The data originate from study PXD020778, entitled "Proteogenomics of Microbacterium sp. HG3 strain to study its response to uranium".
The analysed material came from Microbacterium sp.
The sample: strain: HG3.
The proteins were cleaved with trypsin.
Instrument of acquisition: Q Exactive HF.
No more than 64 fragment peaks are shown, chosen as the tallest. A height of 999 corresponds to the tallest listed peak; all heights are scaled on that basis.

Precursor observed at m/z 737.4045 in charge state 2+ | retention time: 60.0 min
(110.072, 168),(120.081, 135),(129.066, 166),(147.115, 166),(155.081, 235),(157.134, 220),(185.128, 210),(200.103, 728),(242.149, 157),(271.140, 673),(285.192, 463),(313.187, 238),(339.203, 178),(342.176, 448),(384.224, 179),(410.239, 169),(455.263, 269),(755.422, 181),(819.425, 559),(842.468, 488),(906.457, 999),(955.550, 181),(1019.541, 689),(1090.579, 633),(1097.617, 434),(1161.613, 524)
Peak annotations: b2 129.066, y1 147.115, internal-AI-CO 157.134, internal-AI 185.128, b3 200.103, internal-GAI 242.149, a4 285.192, b4 313.187, b5 384.224, b6 455.263, y7 819.425, y8 906.457, y9-CH4SO 955.550, y9 1019.541, y10 1090.579, y11-CH4SO 1097.617, y11 1161.613
Candidate sequences:
* AGAIAALSPIM[Oxidation]SEVK [99%]
Modifications: oxidation on M11
Formula: C64H112N16O21S
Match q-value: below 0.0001
Observed mass: 1472.794 Da
Residues the ladder does not order: A1-G2, P9-V14